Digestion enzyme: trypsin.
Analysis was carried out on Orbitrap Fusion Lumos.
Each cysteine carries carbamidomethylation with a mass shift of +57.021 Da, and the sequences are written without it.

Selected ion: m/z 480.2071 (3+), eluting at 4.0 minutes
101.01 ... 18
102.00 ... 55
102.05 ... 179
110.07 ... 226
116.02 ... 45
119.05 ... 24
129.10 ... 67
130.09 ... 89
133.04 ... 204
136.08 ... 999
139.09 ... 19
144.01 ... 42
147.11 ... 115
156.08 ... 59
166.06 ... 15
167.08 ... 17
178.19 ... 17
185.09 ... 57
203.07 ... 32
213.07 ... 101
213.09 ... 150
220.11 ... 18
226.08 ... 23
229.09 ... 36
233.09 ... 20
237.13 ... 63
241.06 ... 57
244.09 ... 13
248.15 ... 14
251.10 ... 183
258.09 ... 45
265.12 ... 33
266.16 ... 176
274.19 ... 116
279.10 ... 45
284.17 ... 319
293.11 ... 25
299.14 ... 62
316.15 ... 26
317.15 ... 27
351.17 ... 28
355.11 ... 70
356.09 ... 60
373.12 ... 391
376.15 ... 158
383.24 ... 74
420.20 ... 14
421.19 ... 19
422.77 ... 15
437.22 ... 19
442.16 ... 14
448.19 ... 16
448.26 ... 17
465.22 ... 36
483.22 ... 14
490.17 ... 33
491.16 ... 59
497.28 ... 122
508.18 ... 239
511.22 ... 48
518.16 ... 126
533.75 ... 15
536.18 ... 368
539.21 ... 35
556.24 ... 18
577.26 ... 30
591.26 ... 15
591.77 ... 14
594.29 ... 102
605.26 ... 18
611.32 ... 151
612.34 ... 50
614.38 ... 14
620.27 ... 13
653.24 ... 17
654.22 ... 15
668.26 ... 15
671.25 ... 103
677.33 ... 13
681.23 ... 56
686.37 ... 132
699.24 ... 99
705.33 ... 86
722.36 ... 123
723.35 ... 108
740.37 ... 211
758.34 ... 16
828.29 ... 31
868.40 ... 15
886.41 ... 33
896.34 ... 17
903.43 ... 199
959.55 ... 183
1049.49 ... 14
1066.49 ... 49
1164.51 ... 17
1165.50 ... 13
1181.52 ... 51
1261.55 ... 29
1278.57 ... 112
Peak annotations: 147.11 (y(1)), 284.17 (y(2)), 383.24 (y(3)), 497.28 (y(4)), 611.32 (y(5)), 740.37 (y(6)), 903.43 (y(7)), 1066.49 (y(8)), 533.75 (y(8)^2+), 1181.52 (y(9)), 591.26 (y(9)^2+), 1278.57 (y(10)), 258.09 (b(2)), 373.12 (b(3)), 536.18 (b(4)), 699.24 (b(5)), 828.29 (b(6)), 129.10 (y(1)-H2O), 130.09 (y(1)-NH3), 266.16 (y(2)-H2O), 594.29 (y(5)-NH3), 722.36 (y(6)-H2O), 886.41 (y(7)-NH3), 1261.55 (y(10)-NH3), 355.11 (b(3)-H2O), 518.16 (b(4)-H2O), 681.23 (b(5)-H2O), 133.04 (a(1)), 508.18 (a(4)), 671.25 (a(5)), 185.09 (PD-CO internal), 213.09 (PD internal), 226.08 (EN-H2O internal), 229.09 (NN internal), 237.13 (VH internal), 244.09 (EN internal), 251.10 (DY-CO internal), 265.12 (YE-CO internal), 279.10 (DY internal), 293.11 (YE internal), 351.17 (NVH internal), 376.15 (PDY internal), 442.16 (DYY internal), 465.22 (NNVH internal), 539.21 (PDYY internal), 668.26 (PDYYE internal), 102.05 (immonium E), 110.07 (immonium H), 136.08 (immonium Y)
Peptide call: CPDYYENNVHK, 0.99
PTMs: only the fixed ones
Molecular formula: C62H87N17O21S
Calculated mass: 1437.5983 Da
Intensity explained: 76%
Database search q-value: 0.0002
Order taken from the database: none